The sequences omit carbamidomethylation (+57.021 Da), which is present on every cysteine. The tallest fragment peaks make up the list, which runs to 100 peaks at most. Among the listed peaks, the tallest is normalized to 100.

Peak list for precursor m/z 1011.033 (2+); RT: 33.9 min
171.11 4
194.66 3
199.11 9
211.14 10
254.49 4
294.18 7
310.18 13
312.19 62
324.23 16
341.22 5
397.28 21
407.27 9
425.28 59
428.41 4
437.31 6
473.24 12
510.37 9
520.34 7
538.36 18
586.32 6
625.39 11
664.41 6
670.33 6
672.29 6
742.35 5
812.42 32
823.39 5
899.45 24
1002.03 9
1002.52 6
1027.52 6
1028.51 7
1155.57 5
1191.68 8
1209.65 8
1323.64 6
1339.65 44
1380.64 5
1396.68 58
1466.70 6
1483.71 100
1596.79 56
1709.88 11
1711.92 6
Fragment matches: 310.18: y2, 473.24: y3, 586.32: y4, 812.42: y6, 899.45: y7, 1027.52: y8, 1155.57: y9, 1339.65: y11, 670.33: y11++, 1396.68: y12, 1483.71: y13, 742.35: y13++, 1596.79: y14, 1709.88: y15, 199.11: b2, 312.19: b3, 425.28: b4, 538.36: b5, 625.39: b6, 1209.65: b12, 294.18: b3-H2O, 407.27: b4-H2O, 520.34: b5-H2O, 664.41: b7-H2O, 171.11: a2, 397.28: a4, 510.37: a5, 1002.03: parent-H2O++, 1002.52: parent-NH3++, 211.14: internal PL, 324.23: internal PLI, 437.31: internal PLII
Best hit: TPLIISGPSQQSPELYYK (very strong)
Modifications: none | Calculated mass: 2020.0517 Da | Explained intensity: 91% | Bond coverage: 13 of 17 | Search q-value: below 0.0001 | From protein: Protein translocase subunit SecA (secA, A0A0D8FVV7) | Residues: 220-237 | Taxon: Ferrimicrobium acidiphilum | Order taken from the database: T1-P2, P8-S9, P13-E14, Y17-K18

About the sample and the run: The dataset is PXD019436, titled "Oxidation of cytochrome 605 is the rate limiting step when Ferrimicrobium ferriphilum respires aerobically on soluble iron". Taxonomy: Ferrimicrobium acidiphilum DSM 19497. For digestion, trypsin was used. Instrument: Orbitrap Fusion (fragmentation by HCD).